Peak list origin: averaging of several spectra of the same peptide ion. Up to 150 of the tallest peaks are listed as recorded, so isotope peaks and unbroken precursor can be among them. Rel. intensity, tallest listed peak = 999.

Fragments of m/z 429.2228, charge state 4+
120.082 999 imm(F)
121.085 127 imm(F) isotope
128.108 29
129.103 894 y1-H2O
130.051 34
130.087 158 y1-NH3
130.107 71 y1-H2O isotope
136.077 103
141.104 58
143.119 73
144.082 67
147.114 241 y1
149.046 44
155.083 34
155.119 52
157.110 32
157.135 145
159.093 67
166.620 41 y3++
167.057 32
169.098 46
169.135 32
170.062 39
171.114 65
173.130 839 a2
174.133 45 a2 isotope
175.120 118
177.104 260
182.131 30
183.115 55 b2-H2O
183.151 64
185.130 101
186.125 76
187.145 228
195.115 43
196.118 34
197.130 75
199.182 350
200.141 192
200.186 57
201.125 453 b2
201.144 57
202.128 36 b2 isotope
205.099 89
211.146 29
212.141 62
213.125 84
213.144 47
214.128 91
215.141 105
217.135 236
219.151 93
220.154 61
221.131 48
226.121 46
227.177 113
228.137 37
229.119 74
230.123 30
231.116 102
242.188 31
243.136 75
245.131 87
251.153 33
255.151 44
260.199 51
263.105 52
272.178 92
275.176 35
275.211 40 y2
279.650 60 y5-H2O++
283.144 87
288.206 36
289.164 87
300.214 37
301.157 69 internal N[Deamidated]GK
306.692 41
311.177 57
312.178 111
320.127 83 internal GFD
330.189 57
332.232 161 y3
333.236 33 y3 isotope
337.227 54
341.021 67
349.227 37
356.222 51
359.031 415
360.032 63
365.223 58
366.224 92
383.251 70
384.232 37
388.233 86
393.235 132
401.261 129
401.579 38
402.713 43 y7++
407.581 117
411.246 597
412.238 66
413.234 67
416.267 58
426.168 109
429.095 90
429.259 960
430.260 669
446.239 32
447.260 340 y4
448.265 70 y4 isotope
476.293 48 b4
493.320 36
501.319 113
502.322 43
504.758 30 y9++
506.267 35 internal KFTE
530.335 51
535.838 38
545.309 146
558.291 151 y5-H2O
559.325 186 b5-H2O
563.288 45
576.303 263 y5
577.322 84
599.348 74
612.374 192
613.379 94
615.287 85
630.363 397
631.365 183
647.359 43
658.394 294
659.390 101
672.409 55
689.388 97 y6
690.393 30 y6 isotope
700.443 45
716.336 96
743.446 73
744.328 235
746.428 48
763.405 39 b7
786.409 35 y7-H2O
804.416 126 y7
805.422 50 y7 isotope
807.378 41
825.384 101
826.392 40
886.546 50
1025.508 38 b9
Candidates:
#1 SLKFTEGFDIEN[Deamidated]GKK, probability 0.99
Mods: deamidation on N12
Formula: C77H120N18O26
Cleavages seen: 11 of 14
Taxon: Escherichia coli
Residues the ladder does not order: S1-L2, K3-F4, T5-E6

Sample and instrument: Origin (species): Escherichia coli. Which fragmentation method? HCD.